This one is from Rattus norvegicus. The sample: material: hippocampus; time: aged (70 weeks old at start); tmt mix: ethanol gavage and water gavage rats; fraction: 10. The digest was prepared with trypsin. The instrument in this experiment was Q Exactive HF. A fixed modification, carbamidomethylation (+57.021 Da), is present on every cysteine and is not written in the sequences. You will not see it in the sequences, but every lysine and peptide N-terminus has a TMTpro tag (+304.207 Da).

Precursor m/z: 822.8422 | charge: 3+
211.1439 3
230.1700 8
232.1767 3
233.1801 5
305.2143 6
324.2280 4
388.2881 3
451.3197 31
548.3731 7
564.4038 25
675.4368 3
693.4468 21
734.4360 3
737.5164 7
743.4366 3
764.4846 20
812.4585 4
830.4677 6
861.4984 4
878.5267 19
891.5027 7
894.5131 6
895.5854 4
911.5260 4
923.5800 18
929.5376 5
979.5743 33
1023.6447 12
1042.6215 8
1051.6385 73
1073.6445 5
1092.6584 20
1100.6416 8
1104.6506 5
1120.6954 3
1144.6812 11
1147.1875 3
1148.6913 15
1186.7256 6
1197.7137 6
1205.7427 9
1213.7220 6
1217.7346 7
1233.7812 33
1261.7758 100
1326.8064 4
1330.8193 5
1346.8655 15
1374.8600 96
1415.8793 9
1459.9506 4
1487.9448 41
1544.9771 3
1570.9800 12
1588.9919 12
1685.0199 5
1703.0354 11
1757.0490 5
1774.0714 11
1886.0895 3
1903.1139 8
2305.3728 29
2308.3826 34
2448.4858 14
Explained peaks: y1 at 451.3197, y2 at 564.4038, y3 at 693.4468, y4 at 764.4846, y5 at 878.5267, y6 at 979.5743, y7 at 1092.6584, y8 at 1205.7427, y10 at 1415.8793, b1 at 737.5164, b3 at 923.5800, b4 at 1051.6385, b5 at 1148.6913, b6 at 1261.7758, b7 at 1374.8600, b8 at 1487.9448, b9 at 1588.9919, b10 at 1703.0354, b11 at 1774.0714, b12 at 1903.1139, y3-H2O at 675.4368, y5-NH3 at 861.4984, b9-H2O at 1570.9800, b10-H2O at 1685.0199, b11-NH3 at 1757.0490, b12-NH3 at 1886.0895, a3 at 895.5854, a4 at 1023.6447, a5 at 1120.6954, a6 at 1233.7812, a7 at 1346.8655, a8 at 1459.9506, int PL at 211.1439, int PLL at 324.2280, cleaved tag at 305.2143
Sequence: KGEQPLLLTNAELK [99%]
Formula: C93[13C]21H195N21[15N]6O31
Monoisotopic mass: 2465.5039 Da
Backbone bonds with an ion: 12 of 13
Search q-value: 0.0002
Observed mass: 2465.505 Da